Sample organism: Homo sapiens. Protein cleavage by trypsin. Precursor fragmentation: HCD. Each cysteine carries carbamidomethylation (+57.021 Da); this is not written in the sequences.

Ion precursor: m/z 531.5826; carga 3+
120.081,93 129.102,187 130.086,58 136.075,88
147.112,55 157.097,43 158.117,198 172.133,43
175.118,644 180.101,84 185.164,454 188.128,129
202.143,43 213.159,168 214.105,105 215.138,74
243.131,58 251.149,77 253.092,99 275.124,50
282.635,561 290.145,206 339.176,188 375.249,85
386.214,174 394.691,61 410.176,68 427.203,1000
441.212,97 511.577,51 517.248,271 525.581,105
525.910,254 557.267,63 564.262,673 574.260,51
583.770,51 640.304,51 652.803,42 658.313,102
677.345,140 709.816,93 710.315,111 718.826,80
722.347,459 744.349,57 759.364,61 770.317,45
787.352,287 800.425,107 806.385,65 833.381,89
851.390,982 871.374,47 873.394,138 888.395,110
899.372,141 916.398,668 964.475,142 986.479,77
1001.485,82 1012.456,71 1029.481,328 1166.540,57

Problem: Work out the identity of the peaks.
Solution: 129.102: a1; 157.097: b1; 175.118: y1; 214.105: y3²⁺; 215.138: int EL-CO; 243.131: int EL; 251.149: int LH; 253.092: int HD; 275.124: int HH; 282.635: y4²⁺; 290.145: y2; 339.176: y5²⁺; 394.691: y6-H2O²⁺; 410.176: y3-NH3; 427.203: y3; 441.212: y10³⁺; 517.248: int ELHH; 525.581: parent-H2O³⁺; 525.910: parent-NH3³⁺; 557.267: b4; 564.262: y4; 574.260: y9-H2O²⁺; 583.770: b9²⁺; 640.304: b5-H2O; 652.803: y10-NH3²⁺; 658.313: b5; 677.345: y5; 709.816: b11²⁺; 710.315: y11-NH3²⁺; 718.826: y11²⁺; 759.364: a6; 787.352: b6; 806.385: y6; 899.372: b7-NH3; 916.398: b7; 1001.485: a8; 1012.456: b8-NH3; 1029.481: b8; 1166.540: b9

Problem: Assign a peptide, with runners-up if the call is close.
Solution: [+43.0058]-LDRETEELHHDR
Confidence: confident, 99%